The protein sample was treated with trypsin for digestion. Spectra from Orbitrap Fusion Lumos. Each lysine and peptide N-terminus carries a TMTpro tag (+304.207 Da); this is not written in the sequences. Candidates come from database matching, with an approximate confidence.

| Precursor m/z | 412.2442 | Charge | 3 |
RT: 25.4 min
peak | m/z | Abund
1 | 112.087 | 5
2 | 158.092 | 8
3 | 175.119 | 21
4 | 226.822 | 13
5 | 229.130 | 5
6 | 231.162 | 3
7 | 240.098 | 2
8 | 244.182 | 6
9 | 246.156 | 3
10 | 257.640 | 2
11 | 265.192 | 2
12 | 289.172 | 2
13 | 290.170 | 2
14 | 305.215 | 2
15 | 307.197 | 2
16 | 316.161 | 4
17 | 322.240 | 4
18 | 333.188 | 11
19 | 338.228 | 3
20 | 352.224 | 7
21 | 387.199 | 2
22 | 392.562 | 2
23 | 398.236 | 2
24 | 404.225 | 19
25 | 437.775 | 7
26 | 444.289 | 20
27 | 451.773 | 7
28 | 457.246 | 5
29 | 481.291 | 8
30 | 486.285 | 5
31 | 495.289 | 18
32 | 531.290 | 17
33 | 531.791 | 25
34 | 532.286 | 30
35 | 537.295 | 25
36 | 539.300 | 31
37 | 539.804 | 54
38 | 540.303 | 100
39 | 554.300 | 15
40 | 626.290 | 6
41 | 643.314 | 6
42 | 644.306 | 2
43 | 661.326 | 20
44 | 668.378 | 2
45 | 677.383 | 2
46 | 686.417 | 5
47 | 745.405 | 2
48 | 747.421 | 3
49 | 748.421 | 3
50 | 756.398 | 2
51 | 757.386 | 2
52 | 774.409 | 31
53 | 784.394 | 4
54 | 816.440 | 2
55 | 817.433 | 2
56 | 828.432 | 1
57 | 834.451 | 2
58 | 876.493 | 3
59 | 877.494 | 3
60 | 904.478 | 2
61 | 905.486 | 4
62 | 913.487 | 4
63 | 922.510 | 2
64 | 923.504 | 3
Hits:
1. RIEQASAR 0.99
Modified residues: only the fixed ones | Calculated mass: 1233.7114 Da | Precursor mass error: -0.5 ppm | Bonds covered: 7 of 7 | Stretches of unproven order: none
Annotated peaks: {"immonium R-17": 112.087, "y1-17": 158.092, "y1": 175.119, "y2-17": 229.130, "b1^2": 231.162, "y2": 246.156, "y5-18^2": 257.640, "cleaved tag": 305.215, "y3-17": 316.161, "y3": 333.188, "b3^2": 352.224, "y4-17": 387.199, "y4": 404.225, "b5^2": 451.773, "b6-18^2": 486.285, "b6^2": 495.289, "y5": 532.286, "y6-18": 643.314, "y6-17": 644.306, "y6": 661.326, "b3-17": 686.417, "y7-18": 756.398, "y7-17": 757.386, "y7": 774.409}